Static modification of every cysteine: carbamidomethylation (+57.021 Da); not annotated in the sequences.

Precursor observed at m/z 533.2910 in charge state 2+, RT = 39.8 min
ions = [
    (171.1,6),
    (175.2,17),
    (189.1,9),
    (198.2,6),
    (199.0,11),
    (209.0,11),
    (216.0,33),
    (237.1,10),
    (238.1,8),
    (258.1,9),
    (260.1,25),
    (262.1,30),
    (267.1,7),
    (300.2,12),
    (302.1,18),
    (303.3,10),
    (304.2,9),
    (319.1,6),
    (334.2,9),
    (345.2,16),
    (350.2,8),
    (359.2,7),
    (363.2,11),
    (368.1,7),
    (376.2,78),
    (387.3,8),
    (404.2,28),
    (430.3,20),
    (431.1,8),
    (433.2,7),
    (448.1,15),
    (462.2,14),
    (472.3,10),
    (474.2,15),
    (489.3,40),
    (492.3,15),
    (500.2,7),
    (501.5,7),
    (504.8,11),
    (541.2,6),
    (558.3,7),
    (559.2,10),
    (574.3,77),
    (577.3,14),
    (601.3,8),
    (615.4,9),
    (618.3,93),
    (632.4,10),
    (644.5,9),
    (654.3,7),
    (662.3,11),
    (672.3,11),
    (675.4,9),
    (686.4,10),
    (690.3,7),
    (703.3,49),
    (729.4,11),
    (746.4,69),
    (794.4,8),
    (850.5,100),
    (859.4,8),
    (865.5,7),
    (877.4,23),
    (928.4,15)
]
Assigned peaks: 850.5 y7, 574.3 y5, 746.4 b7-NH3, 703.3 y6, 216.0 b2, 404.2 y3, 175.2 y1, 345.2 b3-H2O, 492.3 b4, 474.2 b4-H2O, 199.0 b2-NH3, 662.3 b6, 363.2 b3, 644.5 b6-H2O, 387.3 y3-NH3, 500.2 y4-NH3, 198.2 b2-H2O
Proposed peptides: {"SKFEGITQR": 0.99}
PTMs: none
Share of listed intensity explained: 41%
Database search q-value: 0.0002
Precursor neutral mass: 1064.567 Da
Order not shown by the fragments: S1-K2, G5-I6, T7-Q8

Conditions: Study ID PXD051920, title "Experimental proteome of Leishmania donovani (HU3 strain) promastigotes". Organism: Leishmania donovani. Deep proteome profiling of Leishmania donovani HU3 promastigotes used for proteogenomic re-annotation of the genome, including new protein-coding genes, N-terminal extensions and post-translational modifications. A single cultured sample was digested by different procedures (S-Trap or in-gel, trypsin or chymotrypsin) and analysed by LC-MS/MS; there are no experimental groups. Sample details: strain: HU3; material: promastigote cells; time: mid-logarithmic growth phase; medium: RPMI with 10% fetal bovine serum and hemin. The sample was digested using trypsin. Measurements were performed with LTQ Orbitrap Velos as the instrument. Fragment m/z values are accurate only to about 0.5.